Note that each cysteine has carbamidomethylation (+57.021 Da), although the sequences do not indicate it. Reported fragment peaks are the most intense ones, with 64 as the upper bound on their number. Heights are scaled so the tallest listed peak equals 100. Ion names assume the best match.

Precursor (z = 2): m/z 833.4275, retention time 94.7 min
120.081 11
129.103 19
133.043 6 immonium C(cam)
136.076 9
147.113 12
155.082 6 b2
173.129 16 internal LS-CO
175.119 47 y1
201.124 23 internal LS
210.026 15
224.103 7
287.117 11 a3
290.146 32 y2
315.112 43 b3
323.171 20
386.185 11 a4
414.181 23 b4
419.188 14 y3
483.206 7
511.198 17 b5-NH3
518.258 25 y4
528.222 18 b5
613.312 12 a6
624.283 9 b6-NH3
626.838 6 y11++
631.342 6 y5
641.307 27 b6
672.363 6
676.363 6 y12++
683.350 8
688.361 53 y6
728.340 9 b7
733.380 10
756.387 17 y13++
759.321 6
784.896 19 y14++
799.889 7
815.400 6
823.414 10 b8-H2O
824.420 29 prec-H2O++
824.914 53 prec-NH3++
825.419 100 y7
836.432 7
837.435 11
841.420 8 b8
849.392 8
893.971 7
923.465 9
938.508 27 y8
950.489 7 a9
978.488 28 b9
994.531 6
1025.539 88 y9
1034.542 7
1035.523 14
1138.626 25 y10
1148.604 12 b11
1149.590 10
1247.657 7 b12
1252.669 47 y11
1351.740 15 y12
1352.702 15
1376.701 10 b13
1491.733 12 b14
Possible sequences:
* PGCVNLSLHGIVEDR (prob. 0.99)
PTMs: only the fixed ones
Molecular formula: C70H116N22O23S
Calculated mass: 1664.8304 Da
Explained intensity: 80%
Taxon: Homo sapiens
Residues whose order the peaks leave open: none

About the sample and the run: Organism(s): Homo sapiens. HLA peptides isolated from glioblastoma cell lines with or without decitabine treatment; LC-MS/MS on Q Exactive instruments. The sample: material: glioblastoma cell line cells. Fragmentation was done with HCD.